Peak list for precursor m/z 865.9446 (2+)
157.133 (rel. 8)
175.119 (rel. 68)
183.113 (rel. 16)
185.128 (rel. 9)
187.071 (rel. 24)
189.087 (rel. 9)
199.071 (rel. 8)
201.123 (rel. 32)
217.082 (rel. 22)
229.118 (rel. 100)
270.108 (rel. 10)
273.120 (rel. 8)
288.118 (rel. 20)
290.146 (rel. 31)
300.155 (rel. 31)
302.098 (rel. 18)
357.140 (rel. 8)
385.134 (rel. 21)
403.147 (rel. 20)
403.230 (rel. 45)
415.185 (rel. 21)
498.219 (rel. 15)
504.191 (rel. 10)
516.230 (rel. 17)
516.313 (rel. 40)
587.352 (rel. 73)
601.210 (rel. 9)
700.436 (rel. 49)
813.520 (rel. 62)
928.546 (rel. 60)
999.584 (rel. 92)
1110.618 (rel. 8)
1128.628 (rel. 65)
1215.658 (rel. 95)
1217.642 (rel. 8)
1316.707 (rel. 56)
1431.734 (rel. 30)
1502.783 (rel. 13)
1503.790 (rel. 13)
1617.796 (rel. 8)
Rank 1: LDADTSEADLLALIDR
Probability correct: 99%
Mods: none | Theoretical neutral mass: 1729.8734 Da | Error: +0.7 ppm | Explained intensity: 94% | From protein: Bifunctional protein FolD 1/3 (folD1, Q5LNV2) | Protein positions: 70-85 | Protein's organism: Ruegeria pomeroyi | Neutral mass: 1729.875 Da
Annotation:
m/z 229.12: b2
m/z 1215.66: y11
m/z 999.58: y9
m/z 587.35: y5
m/z 175.12: y1
m/z 1128.63: y10
m/z 813.52: y7
m/z 928.55: y8
m/z 1316.71: y12
m/z 700.44: y6
m/z 403.23: y3
m/z 516.31: y4
m/z 201.12: a2
m/z 290.15: y2
m/z 300.16: b3
m/z 1431.73: y13
m/z 187.07: internal DA
m/z 217.08: internal DT
m/z 415.19: b4
m/z 403.15: internal DADT
m/z 288.12: internal ADT
m/z 302.10: internal DAD
m/z 516.23: b5
m/z 498.22: b5-H2O
m/z 1503.79: y14 M+1
m/z 1502.78: y14
m/z 270.11: internal ADT-H2O
m/z 189.09: internal TS
m/z 185.13: internal LA
m/z 1617.80: y15
m/z 157.13: internal LA-CO
m/z 273.12: y2-NH3
m/z 199.07: internal DT-H2O
m/z 1110.62: y10-H2O

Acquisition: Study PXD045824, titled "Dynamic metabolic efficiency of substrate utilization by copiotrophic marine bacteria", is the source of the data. The study covers Alteromonas macleodii and Ruegeria pomeroyi DSS-3. Sample conditions: strain: DSS-3; material: cells; medium: acetate. Protein cleavage by trypsin. Instrument of acquisition: Orbitrap Fusion.